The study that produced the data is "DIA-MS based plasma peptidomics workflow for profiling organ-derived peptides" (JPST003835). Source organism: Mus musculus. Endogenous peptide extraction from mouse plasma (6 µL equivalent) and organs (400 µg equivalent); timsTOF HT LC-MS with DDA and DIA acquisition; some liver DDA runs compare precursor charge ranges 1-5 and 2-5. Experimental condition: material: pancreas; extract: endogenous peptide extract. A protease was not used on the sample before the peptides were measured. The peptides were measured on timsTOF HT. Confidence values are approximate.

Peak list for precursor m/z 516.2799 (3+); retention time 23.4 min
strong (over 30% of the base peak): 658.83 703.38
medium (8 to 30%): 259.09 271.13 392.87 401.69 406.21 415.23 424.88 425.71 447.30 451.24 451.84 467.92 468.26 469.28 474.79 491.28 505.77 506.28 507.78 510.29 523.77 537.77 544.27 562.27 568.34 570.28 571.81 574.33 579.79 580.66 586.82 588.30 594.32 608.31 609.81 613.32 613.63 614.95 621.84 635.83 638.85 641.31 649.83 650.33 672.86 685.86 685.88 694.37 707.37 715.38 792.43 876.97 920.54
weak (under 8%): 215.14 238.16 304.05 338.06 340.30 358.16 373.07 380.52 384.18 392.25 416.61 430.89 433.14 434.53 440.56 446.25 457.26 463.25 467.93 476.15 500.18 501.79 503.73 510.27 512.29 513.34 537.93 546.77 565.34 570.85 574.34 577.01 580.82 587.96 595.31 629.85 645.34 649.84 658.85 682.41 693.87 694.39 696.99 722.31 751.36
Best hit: (ac)-VEEVQKHSVHTLV
Confidence: 0.99
Lower-ranked matches: -
Theoretical neutral mass: 1545.8151 Da
Mass error: +1.8 ppm
Backbone bonds with an ion: 10 of 12
Source protein: Pleiotropic regulator 1 (Plrg1, Q922V4)
Organism: Mus musculus
Observed mass: 1545.818 Da
Peak annotations: 469.28 -> y4, 568.34 -> y5, 792.43 -> y7, 920.54 -> y8, 574.33 -> y10 2+, 638.85 -> y11 2+, 703.38 -> y12 2+, 271.13 -> b2, 608.31 -> b10 2+, 658.83 -> b11 2+, 715.38 -> b12 2+, 565.34 -> y10-H2O 2+, 629.85 -> y11-H2O 2+, 694.37 -> y12-H2O 2+, 649.83 -> b11-H2O 2+, 650.33 -> b11-NH3 2+, 510.27 -> precursor-H2O 3+, 358.16 -> int. EEV